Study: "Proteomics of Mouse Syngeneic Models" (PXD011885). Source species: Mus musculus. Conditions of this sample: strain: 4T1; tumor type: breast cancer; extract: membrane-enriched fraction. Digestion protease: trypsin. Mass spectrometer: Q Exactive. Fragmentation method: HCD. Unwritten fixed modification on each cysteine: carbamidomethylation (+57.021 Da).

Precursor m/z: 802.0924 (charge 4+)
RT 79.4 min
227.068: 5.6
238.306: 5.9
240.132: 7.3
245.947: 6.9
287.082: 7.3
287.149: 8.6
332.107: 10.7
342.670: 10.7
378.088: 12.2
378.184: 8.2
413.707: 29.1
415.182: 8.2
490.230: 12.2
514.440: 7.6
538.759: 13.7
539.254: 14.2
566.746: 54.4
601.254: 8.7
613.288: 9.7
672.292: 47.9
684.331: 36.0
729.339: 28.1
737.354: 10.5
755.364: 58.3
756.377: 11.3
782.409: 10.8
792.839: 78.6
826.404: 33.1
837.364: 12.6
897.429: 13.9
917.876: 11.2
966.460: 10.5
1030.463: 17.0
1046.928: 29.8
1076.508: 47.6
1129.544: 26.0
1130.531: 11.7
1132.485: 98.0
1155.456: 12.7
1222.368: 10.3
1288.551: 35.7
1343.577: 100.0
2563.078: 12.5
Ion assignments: 332.11 is int(SED) | 378.09 is int(CGC) | 566.75 is y9(2+) | 601.25 is y4 | 613.29 is b8 | 672.29 is y11(2+) | 684.33 is b9 | 737.35 is b10-H2O | 755.36 is b10 | 826.40 is b11 | 837.36 is y14(2+) | 897.43 is b12 | 966.46 is b13-H2O | 1046.93 is y18(2+) | 1132.49 is y9 | 1343.58 is y11
Suggested sequence: TPGAAASGAAAASEDGSCGCLPNPGTFEECHR 0.85; or PTGAAASGAAAASEDGSCGCLPNPGTFEECHR 0.05
The peaks leave doubt about the order of one residue pair.
Mods: only the fixed ones | Elemental formula: C128H197N41O50S3 | Intensity explained: 54% | From protein: Mitochondrial import receptor subunit TOM40 homolog (Tomm40, Q9QYA2) | Location: 57-88 | Neutral mass: 3204.340 Da | Residues the ladder does not order: T1-G8, S13-E14, D15-C18, G19-L21, P22-N23, P24-E28, E29-R32